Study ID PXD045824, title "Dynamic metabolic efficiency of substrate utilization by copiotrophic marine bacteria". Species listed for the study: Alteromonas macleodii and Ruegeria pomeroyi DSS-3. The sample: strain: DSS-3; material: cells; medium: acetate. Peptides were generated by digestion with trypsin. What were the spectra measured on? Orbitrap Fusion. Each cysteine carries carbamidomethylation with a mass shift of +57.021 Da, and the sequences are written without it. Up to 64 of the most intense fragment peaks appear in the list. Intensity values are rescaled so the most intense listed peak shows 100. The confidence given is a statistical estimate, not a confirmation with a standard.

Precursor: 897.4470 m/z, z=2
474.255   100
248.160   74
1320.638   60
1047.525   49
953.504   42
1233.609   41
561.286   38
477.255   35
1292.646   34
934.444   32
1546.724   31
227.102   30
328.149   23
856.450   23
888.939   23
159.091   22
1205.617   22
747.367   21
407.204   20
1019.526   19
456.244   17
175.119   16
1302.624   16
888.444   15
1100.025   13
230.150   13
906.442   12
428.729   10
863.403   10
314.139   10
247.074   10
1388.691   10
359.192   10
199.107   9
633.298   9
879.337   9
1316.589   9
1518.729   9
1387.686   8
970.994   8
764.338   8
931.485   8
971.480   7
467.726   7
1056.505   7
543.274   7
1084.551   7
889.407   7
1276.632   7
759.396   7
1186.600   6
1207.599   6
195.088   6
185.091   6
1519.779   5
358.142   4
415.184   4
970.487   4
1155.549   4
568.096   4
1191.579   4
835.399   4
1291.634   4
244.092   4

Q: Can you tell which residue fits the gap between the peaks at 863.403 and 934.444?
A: The spacing of 71.041 matches alanine (A), whose residue mass is 71.037.

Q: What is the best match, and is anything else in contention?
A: {"YSRPEMVAIWSPETK": 0.99}

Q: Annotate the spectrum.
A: 474.26 (y(4)), 248.16 (y(2)), 1320.64 (b(11)), 1047.53 (b(9)), 1233.61 (b(10)), 561.29 (y(5)), 1292.65 (a(11)), 934.44 (b(8)), 1546.72 (b(13)), 227.10 (PE internal), 328.15 (PET internal), 888.94 (parent-NH3^2), 159.09 (imm. W), 1205.62 (a(10)), 747.37 (y(6)), 407.20 (b(3)), 1019.53 (a(9)), 456.24 (y(4)-H2O), 1302.62 (b(11)-H2O), 888.44 (parent-H2O^2), 230.15 (y(2)-H2O), 906.44 (a(8)), 863.40 (b(7)), 1388.69 (y(12) 13C), 359.19 (y(3)-H2O), 199.11 (PE-CO internal), 633.30 (b(5)), 1518.73 (a(13)), 1387.69 (y(12)), 764.34 (b(6)), 931.49 (y(8)), 467.73 (b(8)^2), 543.27 (y(5)-H2O), 185.09 (SP internal), 358.14 (PEM internal), 415.18 (SPET internal)

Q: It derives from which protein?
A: Adenylosuccinate lyase (purB, Q5LR27, Ruegeria pomeroyi), residues 5 to 19.

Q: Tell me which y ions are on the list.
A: y2, y4, y5, y6, y8 and y12.